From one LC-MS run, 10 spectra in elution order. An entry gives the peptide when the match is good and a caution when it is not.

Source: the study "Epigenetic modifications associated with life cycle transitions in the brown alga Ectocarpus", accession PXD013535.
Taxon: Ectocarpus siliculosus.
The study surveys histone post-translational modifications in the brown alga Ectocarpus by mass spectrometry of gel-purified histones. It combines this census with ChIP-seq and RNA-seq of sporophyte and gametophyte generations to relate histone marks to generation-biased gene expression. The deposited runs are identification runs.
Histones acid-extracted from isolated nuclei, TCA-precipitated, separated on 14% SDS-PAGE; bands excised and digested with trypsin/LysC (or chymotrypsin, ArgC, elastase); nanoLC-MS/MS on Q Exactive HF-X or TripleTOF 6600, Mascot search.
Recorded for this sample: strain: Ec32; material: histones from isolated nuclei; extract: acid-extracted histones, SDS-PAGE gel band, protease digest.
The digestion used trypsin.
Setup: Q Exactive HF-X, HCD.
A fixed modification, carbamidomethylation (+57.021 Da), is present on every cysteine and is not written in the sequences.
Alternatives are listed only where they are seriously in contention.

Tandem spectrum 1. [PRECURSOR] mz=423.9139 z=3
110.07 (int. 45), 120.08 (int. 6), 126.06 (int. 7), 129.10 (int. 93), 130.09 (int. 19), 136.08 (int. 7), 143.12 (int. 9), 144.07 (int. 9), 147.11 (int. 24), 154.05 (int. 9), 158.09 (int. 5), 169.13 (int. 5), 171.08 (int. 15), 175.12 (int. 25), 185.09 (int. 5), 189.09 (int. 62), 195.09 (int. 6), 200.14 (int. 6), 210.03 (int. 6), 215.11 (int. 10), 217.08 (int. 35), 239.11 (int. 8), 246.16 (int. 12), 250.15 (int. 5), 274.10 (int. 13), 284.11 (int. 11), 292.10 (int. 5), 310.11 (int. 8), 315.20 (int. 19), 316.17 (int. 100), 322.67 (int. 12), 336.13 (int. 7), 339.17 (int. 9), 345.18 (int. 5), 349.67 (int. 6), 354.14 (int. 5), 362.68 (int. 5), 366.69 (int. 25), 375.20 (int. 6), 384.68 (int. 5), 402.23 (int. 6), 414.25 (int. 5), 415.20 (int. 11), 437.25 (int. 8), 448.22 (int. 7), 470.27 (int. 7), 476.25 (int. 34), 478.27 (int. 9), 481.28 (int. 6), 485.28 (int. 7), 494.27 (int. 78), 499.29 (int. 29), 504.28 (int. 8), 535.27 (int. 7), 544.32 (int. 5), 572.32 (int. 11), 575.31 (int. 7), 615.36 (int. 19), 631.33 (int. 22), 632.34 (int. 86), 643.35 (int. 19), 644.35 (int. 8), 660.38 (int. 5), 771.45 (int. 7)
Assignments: 147.11 (y1), 315.20 (y3), 402.23 (y4), 499.29 (y5), 250.15 (y5^2+), 414.25 (b4), 485.28 (b5), 572.32 (b6), 643.35 (b7), 771.45 (b8), 478.27 (b10^2+), 129.10 (y1-H2O), 130.09 (y1-NH3), 200.14 (y2-H2O), 481.28 (y5-H2O), 544.32 (a6), 615.36 (a7)
Interpretation: RGISASAKPSPAK (firm, 99%)
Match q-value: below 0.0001

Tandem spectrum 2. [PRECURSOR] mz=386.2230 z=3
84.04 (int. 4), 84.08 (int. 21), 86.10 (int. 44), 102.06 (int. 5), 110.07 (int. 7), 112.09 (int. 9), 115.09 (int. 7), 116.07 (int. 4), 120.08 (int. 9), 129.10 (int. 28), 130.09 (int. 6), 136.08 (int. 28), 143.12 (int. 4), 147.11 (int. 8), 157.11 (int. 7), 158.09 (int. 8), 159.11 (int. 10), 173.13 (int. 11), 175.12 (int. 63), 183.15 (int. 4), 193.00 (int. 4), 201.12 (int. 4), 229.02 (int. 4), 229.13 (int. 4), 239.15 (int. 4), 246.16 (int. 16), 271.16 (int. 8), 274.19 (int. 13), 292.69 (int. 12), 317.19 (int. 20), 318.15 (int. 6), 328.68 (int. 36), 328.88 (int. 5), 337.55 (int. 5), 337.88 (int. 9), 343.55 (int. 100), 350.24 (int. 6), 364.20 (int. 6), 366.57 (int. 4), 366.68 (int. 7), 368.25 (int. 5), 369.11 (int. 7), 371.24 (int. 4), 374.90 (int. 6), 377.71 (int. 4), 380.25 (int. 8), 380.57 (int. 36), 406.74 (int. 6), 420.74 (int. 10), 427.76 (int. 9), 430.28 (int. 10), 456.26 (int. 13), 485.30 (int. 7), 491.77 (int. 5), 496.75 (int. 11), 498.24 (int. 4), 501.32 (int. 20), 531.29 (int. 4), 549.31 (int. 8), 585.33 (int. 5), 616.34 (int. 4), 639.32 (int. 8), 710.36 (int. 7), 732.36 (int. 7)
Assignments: 175.12 (y1), 246.16 (y2), 317.19 (y3), 430.28 (y4), 501.32 (y5), 616.34 (y6), 157.11 (b2^2+), 271.16 (b4^2+), 328.68 (b5^2+), 364.20 (b6^2+), 420.74 (b7^2+), 456.26 (b8^2+), 491.77 (b9^2+), 158.09 (y1-NH3), 229.13 (y2-NH3), 639.32 (b5-NH3), 710.36 (b6-NH3), 84.04 (imm(E-H2O)), 86.10 (imm(L/I)), 102.06 (imm(E)), 112.09 (imm(R-NH3))
Interpretation: RRVEDAIAAR (firm, 99%)
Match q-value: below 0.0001

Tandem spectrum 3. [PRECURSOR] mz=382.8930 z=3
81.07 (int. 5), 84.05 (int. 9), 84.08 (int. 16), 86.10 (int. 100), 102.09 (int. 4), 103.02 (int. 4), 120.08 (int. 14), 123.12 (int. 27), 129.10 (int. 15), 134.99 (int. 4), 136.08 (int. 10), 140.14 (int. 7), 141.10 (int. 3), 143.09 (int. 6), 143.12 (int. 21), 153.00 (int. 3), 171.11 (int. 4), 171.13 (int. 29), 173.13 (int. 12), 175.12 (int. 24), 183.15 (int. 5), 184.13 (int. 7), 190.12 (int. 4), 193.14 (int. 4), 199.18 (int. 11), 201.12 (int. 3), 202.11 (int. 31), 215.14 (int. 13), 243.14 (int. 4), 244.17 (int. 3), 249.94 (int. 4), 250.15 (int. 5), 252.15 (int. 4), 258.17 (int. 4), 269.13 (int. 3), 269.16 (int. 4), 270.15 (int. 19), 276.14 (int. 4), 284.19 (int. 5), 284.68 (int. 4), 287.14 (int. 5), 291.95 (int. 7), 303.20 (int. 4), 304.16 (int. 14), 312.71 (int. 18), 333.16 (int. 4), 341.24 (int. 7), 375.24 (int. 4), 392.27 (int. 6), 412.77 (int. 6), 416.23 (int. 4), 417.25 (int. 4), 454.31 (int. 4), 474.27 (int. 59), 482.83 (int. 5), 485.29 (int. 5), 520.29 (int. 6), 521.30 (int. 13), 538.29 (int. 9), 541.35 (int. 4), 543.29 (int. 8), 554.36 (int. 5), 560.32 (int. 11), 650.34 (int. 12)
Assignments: 175.12 (y1), 304.16 (y2), 417.25 (y3), 474.27 (y4), 375.24 (b3), 252.15 (b4^2+), 560.32 (b5), 287.14 (y2-NH3), 485.29 (b4-H2O), 543.29 (b5-NH3), 333.16 (internal FQG), 84.05 (imm(E-H2O)), 84.08 (imm(K-NH3)), 86.10 (imm(L/I)), 120.08 (imm(F))
Interpretation: KVFQGIGIER (firm, 99%)
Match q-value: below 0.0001

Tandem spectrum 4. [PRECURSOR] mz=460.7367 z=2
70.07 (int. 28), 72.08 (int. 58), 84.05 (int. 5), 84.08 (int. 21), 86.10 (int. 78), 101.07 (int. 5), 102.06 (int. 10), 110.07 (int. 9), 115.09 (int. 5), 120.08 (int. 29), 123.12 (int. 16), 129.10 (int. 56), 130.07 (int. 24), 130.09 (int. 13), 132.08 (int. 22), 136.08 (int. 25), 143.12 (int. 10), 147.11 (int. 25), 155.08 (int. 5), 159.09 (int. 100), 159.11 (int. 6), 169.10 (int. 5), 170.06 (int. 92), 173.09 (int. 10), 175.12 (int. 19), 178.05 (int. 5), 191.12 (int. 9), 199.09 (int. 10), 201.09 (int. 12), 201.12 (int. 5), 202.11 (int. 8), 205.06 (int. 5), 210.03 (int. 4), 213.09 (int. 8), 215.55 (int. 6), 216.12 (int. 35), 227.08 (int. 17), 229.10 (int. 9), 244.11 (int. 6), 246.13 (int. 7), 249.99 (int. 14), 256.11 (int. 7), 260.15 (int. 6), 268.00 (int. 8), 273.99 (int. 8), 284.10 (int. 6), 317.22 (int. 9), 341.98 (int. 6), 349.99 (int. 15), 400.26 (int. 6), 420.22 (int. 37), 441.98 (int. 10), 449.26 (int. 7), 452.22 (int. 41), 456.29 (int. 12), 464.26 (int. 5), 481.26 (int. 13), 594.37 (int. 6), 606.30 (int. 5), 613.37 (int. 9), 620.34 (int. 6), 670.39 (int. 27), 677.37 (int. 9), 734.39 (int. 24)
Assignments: 147.11 (y1), 317.22 (y3), 464.26 (y4), 620.34 (y6), 734.39 (y8), 244.11 (b2), 129.10 (y1-H2O), 130.09 (y1-NH3), 400.26 (y4-CH4SO), 613.37 (y7-CH4SO), 670.39 (y8-CH4SO), 452.22 (prec-NH3^2+), 72.08 (imm(V)), 84.08 (imm(K-NH3)), 86.10 (imm(L/I)), 159.09 (imm(W))
Interpretation: WGGGVM(ox)GLK (firm, 99%)
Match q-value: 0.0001

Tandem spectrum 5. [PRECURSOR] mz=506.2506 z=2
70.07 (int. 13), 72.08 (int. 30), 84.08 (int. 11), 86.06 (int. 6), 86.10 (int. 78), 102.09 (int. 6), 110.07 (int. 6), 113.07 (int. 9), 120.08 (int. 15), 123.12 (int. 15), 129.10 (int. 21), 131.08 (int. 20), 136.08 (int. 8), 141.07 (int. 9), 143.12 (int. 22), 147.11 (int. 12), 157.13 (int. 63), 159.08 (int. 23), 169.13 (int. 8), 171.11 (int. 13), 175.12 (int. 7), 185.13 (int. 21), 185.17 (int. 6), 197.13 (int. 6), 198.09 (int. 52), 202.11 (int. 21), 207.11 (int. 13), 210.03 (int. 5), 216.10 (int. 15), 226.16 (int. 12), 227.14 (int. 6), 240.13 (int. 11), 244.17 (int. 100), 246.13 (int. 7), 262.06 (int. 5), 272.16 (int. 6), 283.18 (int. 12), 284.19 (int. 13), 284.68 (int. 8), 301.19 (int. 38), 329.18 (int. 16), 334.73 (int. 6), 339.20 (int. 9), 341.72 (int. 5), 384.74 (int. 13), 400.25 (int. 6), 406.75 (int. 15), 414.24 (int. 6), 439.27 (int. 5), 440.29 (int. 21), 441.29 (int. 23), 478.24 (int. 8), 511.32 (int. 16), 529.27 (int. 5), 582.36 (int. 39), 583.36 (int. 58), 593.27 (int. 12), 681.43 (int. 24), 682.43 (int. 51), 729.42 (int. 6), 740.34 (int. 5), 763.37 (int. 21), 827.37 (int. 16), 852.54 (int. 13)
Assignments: 175.12 (y1), 478.24 (y4), 593.27 (y5), 740.34 (y6), 827.37 (y7), 185.13 (b2), 272.16 (b3), 414.24 (y4-CH4SO), 529.27 (y5-CH4SO), 763.37 (y7-CH4SO), 157.13 (a2), 244.17 (a3), 72.08 (imm(V)), 86.10 (imm(L/I)), 120.08 (imm(F))
Interpretation: AISFDGM(ox)VR (firm, 99%)
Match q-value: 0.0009
Likely interfering peptide: GTGLVAAPVPK, charge 2, m/z 505.31; its peaks: 147.11 (y1), 159.08 (b2), 216.10 (b3), 329.18 (b4), 440.29 (y4), 511.32 (y5), 582.36 (y6), 681.43 (y7)

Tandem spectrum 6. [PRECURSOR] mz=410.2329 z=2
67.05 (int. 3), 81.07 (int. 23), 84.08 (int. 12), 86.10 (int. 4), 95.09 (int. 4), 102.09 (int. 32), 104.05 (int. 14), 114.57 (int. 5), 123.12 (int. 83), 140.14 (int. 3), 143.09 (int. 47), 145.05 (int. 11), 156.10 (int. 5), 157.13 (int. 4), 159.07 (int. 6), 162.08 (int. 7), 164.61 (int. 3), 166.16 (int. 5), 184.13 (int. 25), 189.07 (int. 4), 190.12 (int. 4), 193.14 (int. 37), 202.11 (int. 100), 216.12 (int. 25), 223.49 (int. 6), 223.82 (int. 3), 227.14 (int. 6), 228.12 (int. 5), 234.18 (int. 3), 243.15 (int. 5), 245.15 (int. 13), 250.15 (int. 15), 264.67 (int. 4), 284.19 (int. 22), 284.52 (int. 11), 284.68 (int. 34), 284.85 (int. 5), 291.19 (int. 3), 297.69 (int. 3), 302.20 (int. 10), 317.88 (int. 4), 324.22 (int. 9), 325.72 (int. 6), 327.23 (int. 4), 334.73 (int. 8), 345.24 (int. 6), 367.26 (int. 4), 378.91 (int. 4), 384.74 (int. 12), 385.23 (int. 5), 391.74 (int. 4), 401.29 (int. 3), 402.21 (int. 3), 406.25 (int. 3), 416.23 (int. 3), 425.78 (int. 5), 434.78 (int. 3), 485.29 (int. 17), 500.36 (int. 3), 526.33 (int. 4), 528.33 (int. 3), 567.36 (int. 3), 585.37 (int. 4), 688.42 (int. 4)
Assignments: 401.29 (y3), 500.36 (y4), 688.42 (y6), 189.07 (b2), 86.10 (imm(L/I)), 104.05 (imm(M))
Interpretation: MGMVIIR (good, 90%)
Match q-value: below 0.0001

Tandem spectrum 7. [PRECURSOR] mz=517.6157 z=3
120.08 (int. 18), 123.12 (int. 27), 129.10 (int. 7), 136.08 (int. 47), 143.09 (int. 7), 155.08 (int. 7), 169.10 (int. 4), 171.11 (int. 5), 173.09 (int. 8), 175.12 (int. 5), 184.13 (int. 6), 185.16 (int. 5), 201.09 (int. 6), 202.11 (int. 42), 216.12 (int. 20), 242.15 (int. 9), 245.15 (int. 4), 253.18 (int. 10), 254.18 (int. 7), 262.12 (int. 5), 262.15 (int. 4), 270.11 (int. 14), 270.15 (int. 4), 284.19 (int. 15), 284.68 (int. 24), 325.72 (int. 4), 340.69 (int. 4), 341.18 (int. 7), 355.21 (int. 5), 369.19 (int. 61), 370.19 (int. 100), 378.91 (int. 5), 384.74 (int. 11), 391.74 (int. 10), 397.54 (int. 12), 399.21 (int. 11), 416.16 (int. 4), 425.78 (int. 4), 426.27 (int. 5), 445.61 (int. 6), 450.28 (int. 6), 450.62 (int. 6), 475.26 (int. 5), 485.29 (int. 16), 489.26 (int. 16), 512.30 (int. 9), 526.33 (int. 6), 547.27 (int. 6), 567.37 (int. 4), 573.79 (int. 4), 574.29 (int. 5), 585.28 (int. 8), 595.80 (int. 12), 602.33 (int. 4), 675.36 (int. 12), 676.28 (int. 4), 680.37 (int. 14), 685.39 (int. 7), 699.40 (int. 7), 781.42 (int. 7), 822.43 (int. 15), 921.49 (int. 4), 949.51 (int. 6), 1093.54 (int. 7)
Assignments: 355.21 (y3), 680.37 (y6), 340.69 (y6^2+), 781.42 (y7), 949.51 (y9), 475.26 (y9^2+), 242.15 (b3), 602.33 (b6), 129.10 (y1-H2O), 120.08 (imm(F))
Interpretation: AGLVFNPATPLDHAK (good, 90%)
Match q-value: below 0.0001

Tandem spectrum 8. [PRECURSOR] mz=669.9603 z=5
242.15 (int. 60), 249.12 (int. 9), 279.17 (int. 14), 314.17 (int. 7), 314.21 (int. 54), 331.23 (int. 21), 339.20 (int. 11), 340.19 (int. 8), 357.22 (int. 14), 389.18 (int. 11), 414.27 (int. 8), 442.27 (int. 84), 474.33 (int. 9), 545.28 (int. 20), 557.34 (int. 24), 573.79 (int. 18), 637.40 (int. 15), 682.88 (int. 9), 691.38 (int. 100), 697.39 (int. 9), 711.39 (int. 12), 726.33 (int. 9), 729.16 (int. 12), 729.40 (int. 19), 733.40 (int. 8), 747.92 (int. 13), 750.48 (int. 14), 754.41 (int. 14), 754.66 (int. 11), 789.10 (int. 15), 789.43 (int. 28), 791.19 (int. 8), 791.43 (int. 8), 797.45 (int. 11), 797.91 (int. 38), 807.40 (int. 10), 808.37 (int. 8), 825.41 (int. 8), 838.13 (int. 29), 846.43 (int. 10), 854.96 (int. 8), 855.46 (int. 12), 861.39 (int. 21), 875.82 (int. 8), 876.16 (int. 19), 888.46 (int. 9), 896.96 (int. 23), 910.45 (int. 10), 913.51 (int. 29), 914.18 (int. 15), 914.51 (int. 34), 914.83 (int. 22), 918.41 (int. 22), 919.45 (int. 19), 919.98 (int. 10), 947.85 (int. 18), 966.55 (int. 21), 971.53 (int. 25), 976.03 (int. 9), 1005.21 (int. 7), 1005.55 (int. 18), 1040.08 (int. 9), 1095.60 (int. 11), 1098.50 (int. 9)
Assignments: 691.38 (y13^2+), 747.92 (y14^2+), 797.45 (y15^2+), 854.96 (y16^2+), 976.03 (y18^2+), 1040.08 (y19^2+), 789.10 (y22^3+), 838.13 (y23^3+), 875.82 (y24^3+), 914.18 (y25^3+), 947.85 (y26^3+), 971.53 (y27^3+), 1005.21 (y28^3+), 1095.60 (y20-NH3^2+), 855.46 (y16^2+ isotope), 876.16 (y24^3+ isotope), 914.51 (y25^3+ isotope), 1005.55 (y28^3+ isotope)
Interpretation: ANFTATDIFTGKKLEDVIPSTHTTSVPVVSR(me) (good, 90%)
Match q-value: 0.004

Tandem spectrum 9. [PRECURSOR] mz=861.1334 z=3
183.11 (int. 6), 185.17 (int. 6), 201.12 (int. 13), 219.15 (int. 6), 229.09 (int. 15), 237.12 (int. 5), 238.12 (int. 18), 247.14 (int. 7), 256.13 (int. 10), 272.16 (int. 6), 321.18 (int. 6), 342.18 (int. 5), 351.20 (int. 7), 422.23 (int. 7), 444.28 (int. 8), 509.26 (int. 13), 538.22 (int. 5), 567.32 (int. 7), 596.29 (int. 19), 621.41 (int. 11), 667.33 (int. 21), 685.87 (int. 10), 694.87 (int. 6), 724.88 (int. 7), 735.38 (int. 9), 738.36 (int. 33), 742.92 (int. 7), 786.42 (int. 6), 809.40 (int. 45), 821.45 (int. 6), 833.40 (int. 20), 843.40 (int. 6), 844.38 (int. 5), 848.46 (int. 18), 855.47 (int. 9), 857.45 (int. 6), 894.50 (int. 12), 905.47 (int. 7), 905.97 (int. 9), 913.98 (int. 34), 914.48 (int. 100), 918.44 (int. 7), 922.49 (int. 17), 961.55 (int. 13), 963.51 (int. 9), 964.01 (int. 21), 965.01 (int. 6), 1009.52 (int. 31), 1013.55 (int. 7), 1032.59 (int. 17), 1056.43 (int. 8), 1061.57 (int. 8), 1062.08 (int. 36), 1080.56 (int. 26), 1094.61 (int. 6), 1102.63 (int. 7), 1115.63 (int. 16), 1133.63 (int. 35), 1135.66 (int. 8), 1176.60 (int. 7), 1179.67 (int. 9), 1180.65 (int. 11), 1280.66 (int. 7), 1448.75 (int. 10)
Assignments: 321.18 (y3), 422.23 (y4), 509.26 (y5), 596.29 (y6), 667.33 (y7), 738.36 (y8), 809.40 (y9), 922.49 (y10), 1009.52 (y11), 1080.56 (y12), 1280.66 (y14), 1448.75 (y16), 724.88 (y16^2+), 272.16 (b3), 735.38 (b8), 848.46 (b9), 961.55 (b10), 1032.59 (b11), 1133.63 (b12), 567.32 (b12^2+), 694.87 (b15^2+), 905.47 (y10-NH3), 1176.60 (y13-NH3), 1115.63 (b12-H2O), 685.87 (b15-H2O^2+), 821.45 (b18-H2O^2+), 855.47 (prec-NH3^3+), 183.11 (internal SL-H2O), 201.12 (internal SL), 238.12 (internal PAS-H2O), 256.13 (internal PAS)
Interpretation: LASSHPAALLATPASLASLAAASSTSSK (firm, 98%)
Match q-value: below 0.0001

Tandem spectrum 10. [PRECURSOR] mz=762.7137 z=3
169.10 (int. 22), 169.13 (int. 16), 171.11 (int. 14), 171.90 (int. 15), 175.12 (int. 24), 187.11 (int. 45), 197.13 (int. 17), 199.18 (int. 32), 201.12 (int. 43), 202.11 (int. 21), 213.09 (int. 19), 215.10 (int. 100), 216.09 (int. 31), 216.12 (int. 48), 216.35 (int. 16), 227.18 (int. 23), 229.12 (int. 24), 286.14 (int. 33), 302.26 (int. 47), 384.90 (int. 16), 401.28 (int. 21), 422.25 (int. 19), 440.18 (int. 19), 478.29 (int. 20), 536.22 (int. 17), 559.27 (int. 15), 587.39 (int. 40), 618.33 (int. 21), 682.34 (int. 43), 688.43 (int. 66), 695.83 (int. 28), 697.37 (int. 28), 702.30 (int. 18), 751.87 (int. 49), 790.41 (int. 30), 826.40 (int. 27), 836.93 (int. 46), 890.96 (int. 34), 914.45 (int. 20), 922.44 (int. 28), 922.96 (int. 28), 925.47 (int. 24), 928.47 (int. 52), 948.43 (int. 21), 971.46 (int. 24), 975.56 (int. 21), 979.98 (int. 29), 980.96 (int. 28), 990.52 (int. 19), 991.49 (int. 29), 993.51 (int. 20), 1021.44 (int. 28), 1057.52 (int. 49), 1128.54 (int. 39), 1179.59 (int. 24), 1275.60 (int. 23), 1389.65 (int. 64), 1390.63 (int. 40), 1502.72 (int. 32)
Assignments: 682.34 (y5), 928.47 (y7), 1057.52 (y8), 1128.54 (y9), 1275.60 (y10), 1389.65 (y11), 1502.72 (y12), 751.87 (y12^2+), 836.93 (y14^2+), 979.98 (y17^2+), 215.10 (b2), 618.33 (y5-CH4SO), 971.46 (y17-NH3^2+), 993.51 (b10-H2O), 187.11 (a2), 286.14 (internal LDG)
Interpretation: VDLDGNGLINFAEFVTMM(ox)RK (tentative, 50%); VDLDGNGLINFAEFVTM(ox)MRK (tentative, 40%)
The site of the modification is ambiguous.